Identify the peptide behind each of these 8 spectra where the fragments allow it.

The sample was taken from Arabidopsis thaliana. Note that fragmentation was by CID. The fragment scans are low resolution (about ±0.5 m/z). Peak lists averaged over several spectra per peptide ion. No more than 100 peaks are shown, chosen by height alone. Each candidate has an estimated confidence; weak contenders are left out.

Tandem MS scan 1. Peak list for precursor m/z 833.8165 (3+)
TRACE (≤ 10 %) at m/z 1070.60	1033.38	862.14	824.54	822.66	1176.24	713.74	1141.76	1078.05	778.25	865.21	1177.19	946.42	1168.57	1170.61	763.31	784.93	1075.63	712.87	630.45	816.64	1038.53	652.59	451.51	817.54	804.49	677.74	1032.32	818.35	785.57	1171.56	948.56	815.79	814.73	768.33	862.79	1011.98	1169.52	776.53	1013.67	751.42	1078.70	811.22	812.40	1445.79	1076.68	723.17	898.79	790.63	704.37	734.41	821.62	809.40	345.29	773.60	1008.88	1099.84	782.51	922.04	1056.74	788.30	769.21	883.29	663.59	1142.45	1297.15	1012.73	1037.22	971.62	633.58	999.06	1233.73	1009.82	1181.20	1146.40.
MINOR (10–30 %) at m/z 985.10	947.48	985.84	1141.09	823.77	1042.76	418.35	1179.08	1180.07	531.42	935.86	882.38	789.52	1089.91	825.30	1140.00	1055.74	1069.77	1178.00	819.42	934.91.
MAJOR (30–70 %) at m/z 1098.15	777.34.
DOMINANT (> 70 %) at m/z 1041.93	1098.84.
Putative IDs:
* [iTRAQ8plex]-LLTARPVPNSAQLGFVGEVAR, probability 99%
Mods: an iTRAQ 8-plex tag on the N-terminus | Backbone bonds with an ion: 10 of 20 | Order taken from the database: L2-T3, A4-V7, P8-N9, S10-A11, L13-G14, V16-G17, V19-R21
Peak annotations: y(3) = 345.29 | b(1) = 418.35 | y(5) or b(2) = 531.42 | y(6) = 630.45 | y(7) or b(12)²⁺ = 777.34 | b(14)²⁺ = 862.14 | y(18)²⁺ = 934.91 | b(15)²⁺ = 935.86 | y(9) = 947.48 | y(9) 13C = 948.56 | y(19)²⁺ or b(16)²⁺ = 985.10 | b(17)²⁺ = 1013.67 | y(20)²⁺ = 1041.93 | b(7) = 1055.74 | b(7) 13C = 1056.74 | y(10) = 1075.63 | y(10) 13C = 1076.68 | b(18)²⁺ = 1078.05 | y(12) = 1233.73

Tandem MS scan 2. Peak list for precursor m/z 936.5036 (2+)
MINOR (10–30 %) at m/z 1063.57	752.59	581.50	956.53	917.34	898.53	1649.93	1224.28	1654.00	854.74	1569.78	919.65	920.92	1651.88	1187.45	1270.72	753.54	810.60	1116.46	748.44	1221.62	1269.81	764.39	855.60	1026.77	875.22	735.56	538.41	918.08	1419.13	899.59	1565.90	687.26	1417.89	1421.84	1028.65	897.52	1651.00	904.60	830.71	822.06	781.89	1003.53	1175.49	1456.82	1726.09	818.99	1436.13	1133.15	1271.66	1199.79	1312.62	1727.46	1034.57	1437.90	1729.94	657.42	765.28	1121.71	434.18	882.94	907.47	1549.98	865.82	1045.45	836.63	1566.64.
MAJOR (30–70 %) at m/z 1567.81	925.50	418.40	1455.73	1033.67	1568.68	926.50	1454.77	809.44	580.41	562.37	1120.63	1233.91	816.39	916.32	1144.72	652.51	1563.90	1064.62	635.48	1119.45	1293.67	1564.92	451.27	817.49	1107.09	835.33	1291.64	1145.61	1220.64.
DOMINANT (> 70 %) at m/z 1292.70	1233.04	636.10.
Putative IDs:
* [iTRAQ8plex]-IYATYFGGDEK[iTRAQ8plex], probability 99%
Mods: an iTRAQ 8-plex tag on the N-terminus and an iTRAQ 8-plex tag on K11 | Backbone bonds with an ion: 9 of 10 | Order taken from the database: G8-D9
Peak annotations: b(1) = 418.40 | y(1) = 451.27 | y(2) = 580.41 | b(3) = 652.51 | b(4)-H2O = 735.56 | y(4) = 752.59 | y(5) = 809.44 | y(5) 13C = 810.60 | b(5)-H2O = 898.53 | b(5)-H2O 13C = 899.59 | y(6) = 956.53 | b(6) = 1063.57 | y(7) = 1119.45 | b(7) = 1120.63 | b(7) 13C = 1121.71 | y(8) = 1220.64 | y(8) 13C = 1221.62 | y(9) = 1291.64 | b(9) = 1292.70 | b(9) 13C = 1293.67 | b(10) = 1421.84 | y(10) = 1454.77 | y(10) 13C = 1455.73

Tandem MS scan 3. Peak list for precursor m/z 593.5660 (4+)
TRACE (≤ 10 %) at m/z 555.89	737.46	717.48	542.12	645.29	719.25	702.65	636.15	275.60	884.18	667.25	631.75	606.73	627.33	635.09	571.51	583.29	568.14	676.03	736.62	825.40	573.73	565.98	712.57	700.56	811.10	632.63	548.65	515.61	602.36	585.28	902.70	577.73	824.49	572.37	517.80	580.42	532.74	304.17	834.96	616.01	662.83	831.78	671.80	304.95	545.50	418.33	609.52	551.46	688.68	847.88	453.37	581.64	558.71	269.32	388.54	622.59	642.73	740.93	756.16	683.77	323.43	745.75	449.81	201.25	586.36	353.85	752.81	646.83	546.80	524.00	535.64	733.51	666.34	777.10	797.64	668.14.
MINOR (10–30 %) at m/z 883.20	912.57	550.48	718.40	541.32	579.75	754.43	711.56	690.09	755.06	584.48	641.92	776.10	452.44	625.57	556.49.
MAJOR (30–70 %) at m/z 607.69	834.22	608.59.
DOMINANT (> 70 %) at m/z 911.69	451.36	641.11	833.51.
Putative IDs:
* [iTRAQ8plex]-LMEVHGDYTAEDVGVK[iTRAQ8plex], probability 99%
Mods: an iTRAQ 8-plex tag on the N-terminus and an iTRAQ 8-plex tag on K16 | Backbone bonds with an ion: 8 of 15 | Order taken from the database: M2-Y8, T9-A10
Peak annotations: b(1) = 418.33 | y(1) = 451.36 | y(1) 13C = 452.44 | y(2) = 550.48 | y(2) 13C = 551.46 | y(3) = 607.69 | b(8)²⁺ = 625.57 | b(10)²⁺ = 711.56 | b(11)²⁺ = 776.10 | b(12)²⁺ = 833.51 | b(13)²⁺ = 883.20 | b(14)²⁺ = 911.69

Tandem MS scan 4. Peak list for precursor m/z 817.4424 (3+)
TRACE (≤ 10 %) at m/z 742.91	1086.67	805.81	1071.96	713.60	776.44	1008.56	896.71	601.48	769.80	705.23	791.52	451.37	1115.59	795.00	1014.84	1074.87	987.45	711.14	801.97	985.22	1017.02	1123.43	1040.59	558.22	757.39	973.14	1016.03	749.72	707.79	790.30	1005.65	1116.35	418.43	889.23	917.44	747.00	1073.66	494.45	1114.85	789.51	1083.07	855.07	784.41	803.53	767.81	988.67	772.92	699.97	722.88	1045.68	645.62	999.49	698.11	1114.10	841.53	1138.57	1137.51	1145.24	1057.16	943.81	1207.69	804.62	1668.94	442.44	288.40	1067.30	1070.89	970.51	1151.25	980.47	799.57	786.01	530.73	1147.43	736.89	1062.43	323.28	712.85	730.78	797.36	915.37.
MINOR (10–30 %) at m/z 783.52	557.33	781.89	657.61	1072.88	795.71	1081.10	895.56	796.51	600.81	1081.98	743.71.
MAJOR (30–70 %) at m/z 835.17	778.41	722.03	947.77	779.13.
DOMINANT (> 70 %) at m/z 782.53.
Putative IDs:
* [iTRAQ8plex]-HGC[Carbamidomethyl]TNIVNLELLPQPPSTR, probability 99%
Mods: an iTRAQ 8-plex tag on the N-terminus and carbamidomethylation on C3 | Backbone bonds with an ion: 8 of 18 | Order taken from the database: H1-I6, P13-Q14, P15-R19
Peak annotations: y(5) = 557.33 | y(5) 13C = 558.22 | b(8)²⁺ = 600.81 | b(9)²⁺ = 657.61 | b(10)²⁺ = 722.03 | b(11)²⁺ = 778.41 | y(7) = 782.53 | y(7) 13C = 783.52 | b(12)²⁺ = 835.17 | y(8) = 895.56 | b(14)²⁺ = 947.77 | b(6)-NH3 = 970.51 | b(6) = 987.45 | y(9) = 1008.56 | b(7) = 1086.67 | b(12) = 1668.94

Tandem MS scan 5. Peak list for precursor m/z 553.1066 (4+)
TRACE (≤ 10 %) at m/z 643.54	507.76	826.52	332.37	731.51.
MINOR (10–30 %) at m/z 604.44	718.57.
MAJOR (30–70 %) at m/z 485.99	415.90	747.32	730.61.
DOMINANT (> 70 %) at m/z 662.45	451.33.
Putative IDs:
* [iTRAQ8plex]-DIALITGQK[iTRAQ8plex]PIK[iTRAQ8plex], probability 90%
Mods: an iTRAQ 8-plex tag on the N-terminus, an iTRAQ 8-plex tag on K9 and an iTRAQ 8-plex tag on K12 | Backbone bonds with an ion: 4 of 11 | Order taken from the database: D1-A3, T6-I11
Peak annotations: b(5)²⁺ = 415.90 | y(1) = 451.33 | b(7)-H2O²⁺ = 485.99 | b(3) = 604.44 | y(3)-H2O = 643.54 | y(8)²⁺ = 747.32

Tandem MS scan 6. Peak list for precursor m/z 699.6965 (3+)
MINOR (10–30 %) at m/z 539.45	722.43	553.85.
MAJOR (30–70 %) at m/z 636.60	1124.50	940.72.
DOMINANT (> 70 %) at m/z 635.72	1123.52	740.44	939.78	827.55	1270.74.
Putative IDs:
* [iTRAQ8plex]-WLDFAEGFSSDSK[iTRAQ8plex], probability 90%
Mods: an iTRAQ 8-plex tag on the N-terminus and an iTRAQ 8-plex tag on K13 | Backbone bonds with an ion: 3 of 12 | Order taken from the database: W1-G7, S10-K13
Peak annotations: b(8)²⁺ = 635.72 | y(4)-H2O = 722.43 | y(4) = 740.44 | y(5) = 827.55 | b(7) = 1123.52 | b(7) 13C = 1124.50 | b(8) = 1270.74

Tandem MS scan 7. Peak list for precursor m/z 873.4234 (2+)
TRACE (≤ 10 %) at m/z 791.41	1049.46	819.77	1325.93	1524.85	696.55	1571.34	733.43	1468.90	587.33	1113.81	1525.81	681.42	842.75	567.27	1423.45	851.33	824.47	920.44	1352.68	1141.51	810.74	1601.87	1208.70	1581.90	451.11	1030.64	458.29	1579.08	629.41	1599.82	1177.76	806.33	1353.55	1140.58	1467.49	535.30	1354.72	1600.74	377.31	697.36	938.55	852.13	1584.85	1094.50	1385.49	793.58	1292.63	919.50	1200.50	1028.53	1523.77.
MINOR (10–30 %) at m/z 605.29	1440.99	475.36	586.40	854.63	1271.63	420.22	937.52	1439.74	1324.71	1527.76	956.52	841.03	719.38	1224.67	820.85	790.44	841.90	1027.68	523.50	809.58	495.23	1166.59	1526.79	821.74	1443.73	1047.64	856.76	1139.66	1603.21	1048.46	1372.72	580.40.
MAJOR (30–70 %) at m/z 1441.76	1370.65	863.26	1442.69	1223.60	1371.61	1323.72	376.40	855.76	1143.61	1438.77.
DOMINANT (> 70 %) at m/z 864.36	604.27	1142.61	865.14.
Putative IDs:
* [iTRAQ8plex]-AFGTQFADENGER, probability 99%
Mods: an iTRAQ 8-plex tag on the N-terminus | Backbone bonds with an ion: 9 of 12 | Order taken from the database: N10-R13
Peak annotations: b(1) = 376.40 | b(1) 13C = 377.31 | y(4)-NH3 = 458.29 | y(4) = 475.36 | b(2) = 523.50 | b(3) = 580.40 | y(5) = 604.27 | y(5) 13C = 605.29 | b(4) = 681.42 | y(6) = 719.38 | y(7) = 790.44 | b(5) = 809.58 | b(5) 13C = 810.74 | parent-H2O²⁺ = 864.36 | y(8)-H2O = 919.50 | y(8)-NH3 = 920.44 | y(8) = 937.52 | b(6) = 956.52 | b(7) = 1027.68 | b(7) 13C = 1028.53 | b(8) = 1142.61 | b(8) 13C = 1143.61 | y(10) = 1166.59 | y(11) = 1223.60 | y(11) 13C = 1224.67 | b(9) = 1271.63 | y(12) = 1370.65 | y(12) 13C = 1371.61

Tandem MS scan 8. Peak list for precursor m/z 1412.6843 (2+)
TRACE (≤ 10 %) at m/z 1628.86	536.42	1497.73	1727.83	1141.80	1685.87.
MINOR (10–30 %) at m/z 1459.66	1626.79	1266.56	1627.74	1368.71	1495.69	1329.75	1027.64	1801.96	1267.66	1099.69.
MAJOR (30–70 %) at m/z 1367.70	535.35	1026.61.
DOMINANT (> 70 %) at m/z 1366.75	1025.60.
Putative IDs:
* [iTRAQ8plex]-NDPPTGNVVMEPEDTLYEGSISR, probability 60%
Peak annotations: y(9) = 1025.60 | y(9) 13C = 1026.61 | b(8) = 1099.69 | b(10) = 1329.75 | y(12) = 1366.75 | y(12) 13C = 1367.70 | y(13) = 1495.69 | y(14) = 1626.79 | y(14) 13C = 1627.74